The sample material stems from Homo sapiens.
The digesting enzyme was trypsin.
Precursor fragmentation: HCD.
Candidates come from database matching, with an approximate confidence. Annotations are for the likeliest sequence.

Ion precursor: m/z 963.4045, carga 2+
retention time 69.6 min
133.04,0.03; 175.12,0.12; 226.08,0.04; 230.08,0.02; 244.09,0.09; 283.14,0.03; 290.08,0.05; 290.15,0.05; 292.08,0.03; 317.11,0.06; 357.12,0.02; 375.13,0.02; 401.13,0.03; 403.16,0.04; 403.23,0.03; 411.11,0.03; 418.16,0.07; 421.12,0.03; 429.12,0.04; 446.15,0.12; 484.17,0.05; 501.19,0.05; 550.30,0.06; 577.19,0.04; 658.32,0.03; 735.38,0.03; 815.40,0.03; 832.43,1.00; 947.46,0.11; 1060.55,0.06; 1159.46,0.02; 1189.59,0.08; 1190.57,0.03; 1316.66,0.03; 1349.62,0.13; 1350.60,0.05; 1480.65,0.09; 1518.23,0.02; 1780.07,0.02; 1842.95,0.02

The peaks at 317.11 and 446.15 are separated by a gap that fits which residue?
Observed 129.04, residue mass 129.04, matched to glutamate (E).

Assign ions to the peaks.
y_7 = 832.43; y_11 = 1349.62; b_4 = 446.15; y_1 = 175.12; y_8 = 947.46; y_12 = 1480.65; NE internal = 244.09; y_10 = 1189.59; a_4 = 418.16; y_4 = 550.30; b_3 = 317.11; y_9 = 1060.55; y_2 = 290.15; C(+57.02)E internal = 290.08; b_5 = 577.19; C(+57.02)EL internal = 403.16; b_4-NH3 = 429.12; NE-H2O internal = 226.08; y_3 = 403.23; MC(+57.02) internal = 292.08; y_7-NH3 = 815.40; EMC(+57.02) internal = 421.12; PGQ internal = 283.14; immonium C(cam) = 133.04; y_6 = 735.38; PGQFID internal = 658.32; DN internal = 230.08; NEM internal = 375.13; NEM-H2O internal = 357.12

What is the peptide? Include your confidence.
SDNEMC(+57.02)ELDPGQFIDR
Reliability: 0.99